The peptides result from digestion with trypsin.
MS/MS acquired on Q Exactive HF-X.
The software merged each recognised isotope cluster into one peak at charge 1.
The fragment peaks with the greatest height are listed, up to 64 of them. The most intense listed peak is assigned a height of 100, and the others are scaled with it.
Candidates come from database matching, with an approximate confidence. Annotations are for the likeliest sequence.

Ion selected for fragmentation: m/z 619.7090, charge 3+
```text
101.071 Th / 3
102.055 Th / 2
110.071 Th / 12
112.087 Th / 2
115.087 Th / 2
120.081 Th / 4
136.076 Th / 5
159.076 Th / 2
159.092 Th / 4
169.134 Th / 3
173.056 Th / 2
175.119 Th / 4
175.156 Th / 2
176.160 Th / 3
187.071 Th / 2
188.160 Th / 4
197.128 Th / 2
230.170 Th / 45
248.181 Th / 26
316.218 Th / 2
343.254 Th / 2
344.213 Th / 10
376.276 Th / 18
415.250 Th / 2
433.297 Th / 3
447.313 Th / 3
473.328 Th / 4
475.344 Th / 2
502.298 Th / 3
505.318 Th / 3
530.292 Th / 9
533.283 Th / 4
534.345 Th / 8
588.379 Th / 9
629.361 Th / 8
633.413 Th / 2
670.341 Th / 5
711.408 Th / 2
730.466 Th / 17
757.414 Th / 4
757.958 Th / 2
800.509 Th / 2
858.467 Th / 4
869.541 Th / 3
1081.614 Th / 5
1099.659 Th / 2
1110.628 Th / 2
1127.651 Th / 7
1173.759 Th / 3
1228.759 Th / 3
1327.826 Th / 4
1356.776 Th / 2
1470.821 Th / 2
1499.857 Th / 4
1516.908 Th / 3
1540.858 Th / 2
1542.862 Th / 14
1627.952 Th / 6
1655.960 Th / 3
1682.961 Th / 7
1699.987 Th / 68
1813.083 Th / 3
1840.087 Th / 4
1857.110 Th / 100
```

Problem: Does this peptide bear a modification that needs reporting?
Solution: Yes. Modification entry: a TMT 6/10/11-plex tag on the N-terminus and a TMT 6/10/11-plex tag on K12.

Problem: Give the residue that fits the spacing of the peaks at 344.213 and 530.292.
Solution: The observed gap, 186.079, agrees with the residue mass of tryptophan (W), 186.079.

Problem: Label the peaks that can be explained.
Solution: 376.276 = y1, 447.313 = y2, 534.345 = y3, 633.413 = y4, 730.466 = y5, 1228.759 = y9, 1327.826 = y10, 344.213 = b1, 530.292 = b2, 629.361 = b3, 757.414 = b4, 858.467 = b5, 1127.651 = b7, 869.541 = y6-17, 1110.628 = b7-17, 316.218 = a1, 502.298 = a2, 1099.659 = a7, 1857.110 = parent, 101.071 = immonium Q, 112.087 = immonium R-17, 159.092 = immonium W, 230.170 = tag ion

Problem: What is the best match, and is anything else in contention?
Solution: [TMT6plex]-NWVQTLRPVSAK[TMT6plex] (confidence 99%)

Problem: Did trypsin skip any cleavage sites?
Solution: Zero missed sites.

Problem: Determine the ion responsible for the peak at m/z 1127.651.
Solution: Ion: b7. m/z: 1127.651. Corresponds to the first 7 residues (NWVQTLR), charge 1+.

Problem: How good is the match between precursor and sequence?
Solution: theoretical_mz=619.7085; error=+0.7 ppm.

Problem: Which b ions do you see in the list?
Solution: b1, b2, b3, b4, b5 and b7.